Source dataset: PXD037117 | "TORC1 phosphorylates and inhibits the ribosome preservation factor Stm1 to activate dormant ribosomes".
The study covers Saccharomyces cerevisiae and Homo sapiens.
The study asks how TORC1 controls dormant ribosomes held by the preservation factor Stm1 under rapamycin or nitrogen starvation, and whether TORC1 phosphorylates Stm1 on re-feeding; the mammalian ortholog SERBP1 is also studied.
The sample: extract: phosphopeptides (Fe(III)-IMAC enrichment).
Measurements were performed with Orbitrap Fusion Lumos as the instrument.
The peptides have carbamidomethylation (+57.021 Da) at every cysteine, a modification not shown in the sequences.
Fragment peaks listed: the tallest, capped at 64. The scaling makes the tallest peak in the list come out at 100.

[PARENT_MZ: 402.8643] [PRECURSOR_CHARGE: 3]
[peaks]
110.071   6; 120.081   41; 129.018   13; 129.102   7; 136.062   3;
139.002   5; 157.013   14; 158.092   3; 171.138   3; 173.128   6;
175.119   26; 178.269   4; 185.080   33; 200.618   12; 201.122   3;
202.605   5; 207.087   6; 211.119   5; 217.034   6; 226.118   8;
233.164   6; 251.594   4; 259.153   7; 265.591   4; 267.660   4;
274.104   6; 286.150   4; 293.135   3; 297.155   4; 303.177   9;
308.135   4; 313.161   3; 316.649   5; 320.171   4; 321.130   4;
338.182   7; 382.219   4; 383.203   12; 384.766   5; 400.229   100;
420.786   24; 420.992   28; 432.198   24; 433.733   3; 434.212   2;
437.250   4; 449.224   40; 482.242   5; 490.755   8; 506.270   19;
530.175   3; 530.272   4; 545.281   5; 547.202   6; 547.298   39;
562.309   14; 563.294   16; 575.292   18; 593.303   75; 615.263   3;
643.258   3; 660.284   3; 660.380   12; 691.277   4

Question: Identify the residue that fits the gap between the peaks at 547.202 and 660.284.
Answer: The step is 113.082; leucine or isoleucine (L/I) has residue mass 113.084 and matches it.

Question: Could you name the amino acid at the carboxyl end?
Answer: Arginine, i.e. R.

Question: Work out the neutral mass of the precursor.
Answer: In daltons, 1205.571, from (m/z − 1.00728) × 3.

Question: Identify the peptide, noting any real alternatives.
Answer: KNS(ph)HLFPQR
Reliability: firm, 99%

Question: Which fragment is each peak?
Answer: y1 at 175.119 | y2 at 303.177 | y3 at 400.229 | y3^2+ at 200.618 | y4 at 547.298 | y5 at 660.380 | b4 at 547.202 | b4^2+ at 274.104 | b5 at 660.284 | y1-NH3 at 158.092 | y2-NH3 at 286.150 | y3-H2O at 382.219 | y3-NH3 at 383.203 | y4-NH3 at 530.272 | y7-H3PO4^2+ at 433.733 | y8-H3PO4^2+ at 490.755 | b2-NH3 at 226.118 | b4-H3PO4 at 449.224 | b4-NH3 at 530.175 | b4-NH3^2+ at 265.591 | b5-H3PO4 at 562.309 | b5-NH3 at 643.258 | imm(H) at 110.071 | imm(F) at 120.081 | y3^2+ isotope at 201.122